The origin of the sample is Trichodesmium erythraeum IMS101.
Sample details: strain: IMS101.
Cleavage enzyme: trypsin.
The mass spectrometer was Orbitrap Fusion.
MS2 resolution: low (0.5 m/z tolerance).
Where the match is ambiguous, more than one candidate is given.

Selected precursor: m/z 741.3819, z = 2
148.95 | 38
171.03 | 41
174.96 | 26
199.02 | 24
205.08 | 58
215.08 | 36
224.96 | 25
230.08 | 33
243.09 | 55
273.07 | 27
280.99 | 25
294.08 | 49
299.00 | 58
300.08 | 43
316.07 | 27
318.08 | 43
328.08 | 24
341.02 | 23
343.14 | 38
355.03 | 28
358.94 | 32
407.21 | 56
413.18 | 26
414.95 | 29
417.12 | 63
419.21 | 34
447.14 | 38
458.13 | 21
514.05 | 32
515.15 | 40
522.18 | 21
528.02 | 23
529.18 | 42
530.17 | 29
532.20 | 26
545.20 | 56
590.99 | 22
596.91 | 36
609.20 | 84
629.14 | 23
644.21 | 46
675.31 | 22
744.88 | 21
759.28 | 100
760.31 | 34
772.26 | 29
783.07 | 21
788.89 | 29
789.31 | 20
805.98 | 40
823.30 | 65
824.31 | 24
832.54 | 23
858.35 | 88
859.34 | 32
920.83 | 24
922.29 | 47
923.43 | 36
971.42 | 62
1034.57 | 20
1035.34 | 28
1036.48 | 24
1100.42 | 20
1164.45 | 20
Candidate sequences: {"FGLELVDVSDLM(+15.99)K": "99%"}
Modifications: oxidation on M12 | Formula: C66H108N14O22S | Calculated monoisotopic mass: 1480.7483 Da | Error: +0.6 ppm | Explained intensity: 26% | Cleavages seen: 9 of 12 | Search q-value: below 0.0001 | Species: Trichodesmium erythraeum | Precursor neutral mass: 1480.749 Da
Assignments: 205.08 [b2+] | 294.08 [y2+] | 318.08 [b3+] | 407.21 [y3+] | 447.14 [b4+] | 522.18 [y4+] | 532.20 [a5+] | 609.20 [y5+] | 823.30 [y7+] | 824.31 [y7+ isotope] | 922.29 [y8+] | 923.43 [y8+ isotope] | 1035.34 [y9+] | 1164.45 [y10+]